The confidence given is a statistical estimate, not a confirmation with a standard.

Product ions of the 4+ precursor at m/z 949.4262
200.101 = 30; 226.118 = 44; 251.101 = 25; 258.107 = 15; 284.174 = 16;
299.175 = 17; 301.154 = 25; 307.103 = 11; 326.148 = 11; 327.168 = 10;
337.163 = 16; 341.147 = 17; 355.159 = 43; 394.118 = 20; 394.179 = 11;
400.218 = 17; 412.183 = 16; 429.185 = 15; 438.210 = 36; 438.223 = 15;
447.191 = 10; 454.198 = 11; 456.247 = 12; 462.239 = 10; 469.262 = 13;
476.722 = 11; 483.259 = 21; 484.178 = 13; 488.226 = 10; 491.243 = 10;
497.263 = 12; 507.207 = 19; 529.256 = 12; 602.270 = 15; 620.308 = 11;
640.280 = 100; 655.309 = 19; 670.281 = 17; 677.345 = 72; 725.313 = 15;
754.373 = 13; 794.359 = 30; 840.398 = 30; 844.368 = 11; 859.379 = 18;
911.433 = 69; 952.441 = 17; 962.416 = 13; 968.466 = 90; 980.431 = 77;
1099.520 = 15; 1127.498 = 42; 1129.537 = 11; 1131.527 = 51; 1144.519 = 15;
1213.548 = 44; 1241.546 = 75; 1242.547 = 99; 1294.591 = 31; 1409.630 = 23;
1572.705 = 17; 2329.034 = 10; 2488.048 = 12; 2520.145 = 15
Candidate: [Gln->pyro-Glu]-QGWERPGWFNPQETAQVLDYDYYGAYGHQAHK
Estimated probability: 99%
Modified residues: cyclisation to pyroglutamate on the N-terminus
Chemical formula: C175H232N46O51
Calculated monoisotopic mass: 3793.6975 Da
Error: -5.7 ppm
Intensity explained: 73%
Cleavages seen: 18 of 31
Protein's organism: Rattus norvegicus
Order taken from the database: Q1-E4, P6-G7, P11-Q12, E13-L18, G27-H28, Q29-A30, H31-K32
Fragment annotation: 640.280 b5; 1242.547 b21-NH3++; 968.466 y9; 980.431 b8; 1241.546 b10; 677.345 y6; 911.433 y8; 1131.527 y10; 1213.548 a10; 226.118 int PQ; 355.159 int PQE; 1127.498 b9; 1294.591 y11; 794.359 b7; 200.101 int AQ; 840.398 y7; 1409.630 y12; 483.259 y4; 507.207 int LDYD; 1572.705 y13; 952.441 a8; 400.218 int TAQV; 284.174 y2; 337.163 int HQA; 602.270 int PGWFN; 725.313 b12-NH3++; 429.185 int AYGH; 258.107 int QE; 484.178 b4; 962.416 b8-H2O; 497.263 int RPGW; 844.368 y14++; 394.179 int GHQA; 2329.034 y20; 488.226 int PGWF

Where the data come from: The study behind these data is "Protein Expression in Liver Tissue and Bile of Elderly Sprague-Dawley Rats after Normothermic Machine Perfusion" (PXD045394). The sample was sourced from Rattus norvegicus. Conditions of this sample: strain: Sprague-Dawley; material: liver tissue. Proteolysis: trypsin. MS/MS acquired on impact II.